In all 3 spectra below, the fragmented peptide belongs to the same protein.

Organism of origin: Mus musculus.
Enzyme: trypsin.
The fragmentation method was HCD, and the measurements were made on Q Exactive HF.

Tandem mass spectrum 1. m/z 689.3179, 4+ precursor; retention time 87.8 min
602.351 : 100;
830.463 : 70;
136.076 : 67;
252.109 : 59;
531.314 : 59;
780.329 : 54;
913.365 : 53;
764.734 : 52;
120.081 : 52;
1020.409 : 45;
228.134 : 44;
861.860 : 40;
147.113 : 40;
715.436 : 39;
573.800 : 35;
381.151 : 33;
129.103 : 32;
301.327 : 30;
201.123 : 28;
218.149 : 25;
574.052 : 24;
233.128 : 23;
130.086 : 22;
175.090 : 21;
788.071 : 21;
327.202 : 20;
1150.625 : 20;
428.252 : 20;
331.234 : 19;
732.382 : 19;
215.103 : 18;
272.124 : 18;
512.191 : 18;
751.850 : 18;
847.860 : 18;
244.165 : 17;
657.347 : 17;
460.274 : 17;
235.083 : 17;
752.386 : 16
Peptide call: NHEMLEGNERYEGYCVDLAAEIAK [0.99]
Assignments: 129.103 -> y1-H2O, 130.086 -> y1-NH3, 136.076 -> imm. Y, 147.113 -> y1, 201.123 -> y2-NH3, 215.103 -> int. VD, 218.149 -> y2, 235.083 -> b2-NH3, 252.109 -> b2, 272.124 -> int. AAE, 331.234 -> y3, 381.151 -> b3, 460.274 -> y4, 512.191 -> b4, 531.314 -> y5, 602.351 -> y6, 715.436 -> y7, 780.329 -> b13++, 830.463 -> y8, 861.860 -> b14++, 913.365 -> b15++, 1020.409 -> b17++

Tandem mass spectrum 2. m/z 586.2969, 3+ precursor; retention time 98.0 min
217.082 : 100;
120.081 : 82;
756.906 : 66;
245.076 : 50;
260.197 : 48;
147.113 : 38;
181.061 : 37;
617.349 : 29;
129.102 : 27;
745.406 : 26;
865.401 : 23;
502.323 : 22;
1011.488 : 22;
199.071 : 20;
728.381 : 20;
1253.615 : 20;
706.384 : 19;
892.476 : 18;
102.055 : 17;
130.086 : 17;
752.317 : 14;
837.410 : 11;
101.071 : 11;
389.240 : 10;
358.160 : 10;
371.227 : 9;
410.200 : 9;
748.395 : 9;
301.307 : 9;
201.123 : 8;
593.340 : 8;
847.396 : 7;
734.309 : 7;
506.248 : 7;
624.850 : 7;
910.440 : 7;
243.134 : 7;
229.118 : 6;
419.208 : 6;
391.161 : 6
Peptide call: DETYRSLFQDLELK [0.99]
Assignments: 101.071 -> imm. Q, 102.055 -> imm. E, 120.081 -> imm. F, 129.102 -> y1-H2O, 130.086 -> y1-NH3, 147.113 -> y1, 201.123 -> int. SL, 217.082 -> a2, 229.118 -> int. DL, 243.134 -> int. LE, 245.076 -> b2, 260.197 -> y2, 358.160 -> int. DLE, 371.227 -> y3-H2O, 389.240 -> y3, 391.161 -> int. FQD, 502.323 -> y4, 617.349 -> y5, 624.850 -> y10++, 706.384 -> y11++, 728.381 -> y6-NH3, 734.309 -> b6-H2O, 745.406 -> y6, 748.395 -> y12-NH3++, 752.317 -> b6, 756.906 -> y12++, 837.410 -> a7, 847.396 -> b7-H2O, 865.401 -> b7, 892.476 -> y7

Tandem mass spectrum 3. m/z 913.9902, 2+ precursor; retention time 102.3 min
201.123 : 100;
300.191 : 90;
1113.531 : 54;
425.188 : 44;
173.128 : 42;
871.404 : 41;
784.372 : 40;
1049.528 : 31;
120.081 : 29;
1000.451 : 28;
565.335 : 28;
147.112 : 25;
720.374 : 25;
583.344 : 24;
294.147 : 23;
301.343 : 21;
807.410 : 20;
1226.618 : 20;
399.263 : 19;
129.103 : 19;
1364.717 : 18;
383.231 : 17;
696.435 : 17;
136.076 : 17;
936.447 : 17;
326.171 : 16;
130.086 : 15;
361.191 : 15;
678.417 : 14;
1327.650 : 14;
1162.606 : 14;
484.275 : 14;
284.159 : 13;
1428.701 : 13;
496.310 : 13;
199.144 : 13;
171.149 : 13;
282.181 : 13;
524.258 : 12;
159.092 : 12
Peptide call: TVVVTTILESPYVMM[+15.9949]K [0.95]
Assignments: 129.103 -> y1-H2O, 130.086 -> y1-NH3, 136.076 -> imm. Y, 147.112 -> y1, 171.149 -> int. VV-CO, 173.128 -> a2, 199.144 -> int. VV, 201.123 -> b2, 282.181 -> b3-H2O, 294.147 -> y2, 300.191 -> b3, 361.191 -> y3-CH4SO, 399.263 -> b4, 425.188 -> y3, 524.258 -> y4, 583.344 -> b6-H2O, 696.435 -> b7-H2O, 720.374 -> y6-CH4SO, 784.372 -> y6, 807.410 -> y7-CH4SO, 871.404 -> y7, 936.447 -> y8-CH4SO, 1000.451 -> y8, 1049.528 -> y9-CH4SO, 1113.531 -> y9, 1226.618 -> y10, 1327.650 -> y11, 1364.717 -> y12-CH4SO, 1428.701 -> y12

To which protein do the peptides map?
Glutamate receptor 2 (Gria2, P23819).

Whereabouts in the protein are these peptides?
DETYRSLFQDLELK (189-202), TVVVTTILESPYVMMK (415-430), NHEMLEGNERYEGYCVDLAAEIAK (432-455).

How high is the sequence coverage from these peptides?
54 of 883 residues, which is 6%.